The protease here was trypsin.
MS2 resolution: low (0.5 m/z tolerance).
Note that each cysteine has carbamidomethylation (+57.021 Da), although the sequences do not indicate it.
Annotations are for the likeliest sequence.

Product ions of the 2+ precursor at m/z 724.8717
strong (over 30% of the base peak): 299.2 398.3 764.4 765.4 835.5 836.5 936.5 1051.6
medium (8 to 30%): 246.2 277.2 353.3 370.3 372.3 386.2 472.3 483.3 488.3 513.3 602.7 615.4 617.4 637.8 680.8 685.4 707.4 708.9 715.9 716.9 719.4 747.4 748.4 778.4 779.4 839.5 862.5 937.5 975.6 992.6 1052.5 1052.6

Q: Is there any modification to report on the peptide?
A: No modifications to list.

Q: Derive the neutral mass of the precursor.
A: That works out to 1447.729 Da: (m/z − 1.00728) × 2.

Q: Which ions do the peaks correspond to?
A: y2 at 246.2 | b3 at 299.2 | a4 at 370.3 | b4 at 398.3 | y4 at 488.3 | b5 at 513.3 | y5 at 617.4 | b7 at 685.4 | p-H2O++ at 715.9 | y6-NH3 at 747.4 | y6 at 764.4 | y7 at 835.5 | y8 at 936.5 | y8 iso1 at 937.5 | y9 at 1051.6 | y9 iso1 at 1052.5

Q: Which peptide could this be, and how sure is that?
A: AINVDTAFEEIAR (prob. 99%)

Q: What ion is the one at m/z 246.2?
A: The ion at m/z 246.2 is y2, corresponding to the last 2 residues (AR), charge 1+.